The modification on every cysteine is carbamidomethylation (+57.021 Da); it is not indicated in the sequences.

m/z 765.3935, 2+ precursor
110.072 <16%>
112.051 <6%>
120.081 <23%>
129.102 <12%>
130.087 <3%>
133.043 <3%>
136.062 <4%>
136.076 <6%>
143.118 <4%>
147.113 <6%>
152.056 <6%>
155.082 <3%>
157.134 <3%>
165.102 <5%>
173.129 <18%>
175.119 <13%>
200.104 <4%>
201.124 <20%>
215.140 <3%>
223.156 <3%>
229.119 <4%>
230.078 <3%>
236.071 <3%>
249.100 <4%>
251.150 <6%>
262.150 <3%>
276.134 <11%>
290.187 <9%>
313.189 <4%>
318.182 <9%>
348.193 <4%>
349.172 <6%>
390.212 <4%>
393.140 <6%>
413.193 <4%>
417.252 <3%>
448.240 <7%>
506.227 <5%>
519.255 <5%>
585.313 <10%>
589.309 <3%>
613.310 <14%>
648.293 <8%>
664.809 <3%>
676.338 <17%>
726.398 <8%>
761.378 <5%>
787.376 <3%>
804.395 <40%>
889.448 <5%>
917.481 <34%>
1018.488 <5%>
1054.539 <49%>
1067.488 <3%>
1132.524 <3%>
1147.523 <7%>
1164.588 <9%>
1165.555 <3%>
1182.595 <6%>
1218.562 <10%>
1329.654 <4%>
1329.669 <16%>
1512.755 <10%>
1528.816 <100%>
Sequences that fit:
- SIFQHIQSAQSQR | 99%
Mods: none
Chemical formula: C65H104N22O21
Theoretical neutral mass: 1528.7746 Da
Bond coverage: 9 of 12
Peak identities:
y_1 175.12
y_3 390.21
y_5 589.31
y_6 676.34
y_7 804.40
y_8 917.48
y_9 1054.54
y_10 1182.60
y_11 1329.67
b_2 201.12
b_3 348.19
b_5 613.31
b_6 726.40
y_7-NH3 787.38
y_9-NH3^2 519.26
y_10-H2O 1164.59
a_2 173.13
a_5 585.31
internal-AQ 200.10
internal-HI-CO 223.16
internal-HI 251.15
internal-FQ 276.13
internal-FQH 413.19
imm H 110.07
imm F 120.08

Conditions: Sample: Mus musculus. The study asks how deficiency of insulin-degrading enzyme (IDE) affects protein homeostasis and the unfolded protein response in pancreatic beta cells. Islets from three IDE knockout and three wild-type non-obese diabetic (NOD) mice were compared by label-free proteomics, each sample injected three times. Recorded for this sample: strain: NOD; material: pancreatic islets. Cleavage enzyme: trypsin. Measured on timsTOF. Multiply charged fragments may be listed at their singly charged m/z, since the data were charge-deconvoluted.